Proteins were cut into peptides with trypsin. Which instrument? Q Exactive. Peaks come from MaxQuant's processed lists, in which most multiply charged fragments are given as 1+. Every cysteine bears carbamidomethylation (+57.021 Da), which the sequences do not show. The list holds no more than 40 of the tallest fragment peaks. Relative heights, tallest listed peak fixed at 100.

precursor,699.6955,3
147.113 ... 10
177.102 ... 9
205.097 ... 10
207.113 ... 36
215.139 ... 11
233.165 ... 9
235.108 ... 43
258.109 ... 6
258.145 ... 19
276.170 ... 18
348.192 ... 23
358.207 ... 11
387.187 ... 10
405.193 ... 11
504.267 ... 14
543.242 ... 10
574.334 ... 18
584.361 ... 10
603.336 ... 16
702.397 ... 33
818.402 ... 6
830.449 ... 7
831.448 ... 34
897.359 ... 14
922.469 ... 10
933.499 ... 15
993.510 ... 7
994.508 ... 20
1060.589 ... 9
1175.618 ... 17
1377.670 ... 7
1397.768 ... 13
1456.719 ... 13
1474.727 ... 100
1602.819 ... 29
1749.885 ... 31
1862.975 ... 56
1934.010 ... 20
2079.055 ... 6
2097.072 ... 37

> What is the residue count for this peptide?
Length: 18 residues.

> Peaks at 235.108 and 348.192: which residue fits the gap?
Between the peaks lies a gap of 113.084, matching leucine or isoleucine (L/I), for which the residue mass is 113.084.

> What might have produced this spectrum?
1. YAIFKPSDDKTEVVVEEK | very strong

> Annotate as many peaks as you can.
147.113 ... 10 [y1]
177.102 ... 9 [?]
205.097 ... 10 [?]
207.113 ... 36 [a2]
215.139 ... 11 [?]
233.165 ... 9 [?]
235.108 ... 43 [b2]
258.109 ... 6 [?]
258.145 ... 19 [y2-H2O]
276.170 ... 18 [int. FK]
348.192 ... 23 [b3]
358.207 ... 11 [?]
387.187 ... 10 [y3-H2O]
405.193 ... 11 [y3]
504.267 ... 14 [y4]
543.242 ... 10 [int. PSDDK]
574.334 ... 18 [?]
584.361 ... 10 [?]
603.336 ... 16 [y5]
702.397 ... 33 [y6]
818.402 ... 6 [?]
830.449 ... 7 [?]
831.448 ... 34 [y7]
897.359 ... 14 [?]
922.469 ... 10 [b8]
933.499 ... 15 [?]
993.510 ... 7 [?]
994.508 ... 20 [?]
1060.589 ... 9 [y9]
1175.618 ... 17 [y10]
1377.670 ... 7 [y12]
1397.768 ... 13 [?]
1456.719 ... 13 [y13-H2O]
1474.727 ... 100 [y13]
1602.819 ... 29 [y14]
1749.885 ... 31 [y15]
1862.975 ... 56 [y16]
1934.010 ... 20 [y17]
2079.055 ... 6 [?]
2097.072 ... 37 [prec]

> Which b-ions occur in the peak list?
b2, b3 and b8.

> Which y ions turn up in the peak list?
y1, y3, y4, y5, y6, y7, y9, y10, y12, y13, y14, y15, y16 and y17.

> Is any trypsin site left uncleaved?
1, namely after K10.